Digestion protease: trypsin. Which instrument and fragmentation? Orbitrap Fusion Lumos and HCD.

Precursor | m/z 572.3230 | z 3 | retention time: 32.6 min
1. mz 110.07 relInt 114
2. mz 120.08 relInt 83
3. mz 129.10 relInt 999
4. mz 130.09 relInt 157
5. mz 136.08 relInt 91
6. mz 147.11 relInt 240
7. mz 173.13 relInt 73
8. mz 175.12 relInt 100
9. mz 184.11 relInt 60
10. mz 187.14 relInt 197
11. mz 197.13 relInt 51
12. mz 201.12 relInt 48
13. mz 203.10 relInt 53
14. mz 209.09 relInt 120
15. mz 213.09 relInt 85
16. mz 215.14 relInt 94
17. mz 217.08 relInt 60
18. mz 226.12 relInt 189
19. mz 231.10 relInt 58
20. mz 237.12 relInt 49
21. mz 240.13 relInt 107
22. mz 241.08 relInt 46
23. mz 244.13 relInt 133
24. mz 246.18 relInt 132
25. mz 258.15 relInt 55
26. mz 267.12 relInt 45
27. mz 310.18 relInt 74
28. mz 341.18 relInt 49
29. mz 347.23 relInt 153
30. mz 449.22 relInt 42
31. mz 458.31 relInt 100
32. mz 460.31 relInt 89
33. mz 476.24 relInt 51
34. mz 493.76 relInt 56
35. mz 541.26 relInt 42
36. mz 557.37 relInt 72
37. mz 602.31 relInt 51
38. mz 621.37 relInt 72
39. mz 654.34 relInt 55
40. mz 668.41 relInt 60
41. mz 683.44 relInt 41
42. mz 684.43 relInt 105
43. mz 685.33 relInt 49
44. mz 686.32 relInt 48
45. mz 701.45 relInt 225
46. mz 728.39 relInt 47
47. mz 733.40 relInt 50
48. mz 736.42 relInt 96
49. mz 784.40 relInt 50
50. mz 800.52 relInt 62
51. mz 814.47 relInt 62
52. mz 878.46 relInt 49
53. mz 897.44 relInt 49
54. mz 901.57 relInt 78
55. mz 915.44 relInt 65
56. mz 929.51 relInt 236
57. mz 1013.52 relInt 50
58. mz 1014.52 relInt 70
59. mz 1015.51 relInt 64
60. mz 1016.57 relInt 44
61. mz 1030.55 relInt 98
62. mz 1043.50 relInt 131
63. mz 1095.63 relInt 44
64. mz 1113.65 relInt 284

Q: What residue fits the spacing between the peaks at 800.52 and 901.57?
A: Gap 101.05: threonine (T), residue mass 101.05.

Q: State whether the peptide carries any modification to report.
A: No, none.

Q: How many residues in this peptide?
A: 15 residues.

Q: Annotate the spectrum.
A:
mz,ion
147.11,y1 +K
246.18,y2 +V
347.23,y3 +T
460.31,y4 +L
701.45,y6 +QL
800.52,y7 +V
901.57,y8 +T
1113.65,y10 +PD
621.37,y11++ +K
736.42,y13++ +TE
244.13,b2 +DK
602.31,b5 +TEK
915.44,b8 +PDT
129.10,y1-H2O
130.09,y1-NH3
683.44,y6-H2O
684.43,y6-NH3
1095.63,y10-H2O
226.12,b2-H2O
341.18,b6-H2O++
897.44,b8-H2O
449.22,b8-H2O++
541.26,internal PDTVQ

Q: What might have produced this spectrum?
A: DKTEKPDTVQLLTVK
Reliability: near certain
Lower-ranked matches: n/a

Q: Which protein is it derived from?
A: A-kinase anchor protein 12 (AKAP12, Q02952), residues 188 to 202.